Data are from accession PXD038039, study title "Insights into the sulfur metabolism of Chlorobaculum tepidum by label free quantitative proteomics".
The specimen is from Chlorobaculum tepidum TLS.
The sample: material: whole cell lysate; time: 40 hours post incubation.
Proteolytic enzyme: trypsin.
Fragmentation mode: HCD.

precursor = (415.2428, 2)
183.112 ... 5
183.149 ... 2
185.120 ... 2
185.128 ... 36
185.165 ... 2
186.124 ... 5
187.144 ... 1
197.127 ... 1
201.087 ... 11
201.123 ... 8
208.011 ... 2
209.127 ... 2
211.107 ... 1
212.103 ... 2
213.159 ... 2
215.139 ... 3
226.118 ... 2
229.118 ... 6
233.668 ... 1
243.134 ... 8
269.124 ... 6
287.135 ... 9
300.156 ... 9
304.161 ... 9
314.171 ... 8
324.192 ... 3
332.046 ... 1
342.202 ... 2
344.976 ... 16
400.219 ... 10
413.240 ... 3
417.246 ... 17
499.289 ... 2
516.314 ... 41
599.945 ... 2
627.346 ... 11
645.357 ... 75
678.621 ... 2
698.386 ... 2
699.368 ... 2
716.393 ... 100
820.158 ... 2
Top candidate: IAEVLER
Probability correct: 99%
Elemental formula: C36H64N10O12
Monoisotopic mass: 828.4705 Da
Precursor mass error: +0.6 ppm
Explained intensity: 87%
Bond coverage: 5 of 6
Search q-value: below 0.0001
Organism: Chlorobaculum tepidum
Precursor neutral mass: 828.471 Da
Matched peaks: 304.161 y2+; 417.246 y3+; 516.314 y4+; 645.357 y5+; 716.393 y6+; 185.128 b2+; 314.171 b3+; 413.240 b4+; 287.135 y2-NH3+; 400.219 y3-NH3+; 499.289 y4-NH3+; 627.346 y5-H2O+; 698.386 y6-H2O+; 699.368 y6-NH3+; 185.165 int VL-CO; 201.087 int AE; 201.123 int EV-CO; 211.107 int EV-H2O; 213.159 int VL; 215.139 int LE-CO; 229.118 int EV; 243.134 int LE; 300.156 int AEV; 324.192 int EVL-H2O; 342.202 int EVL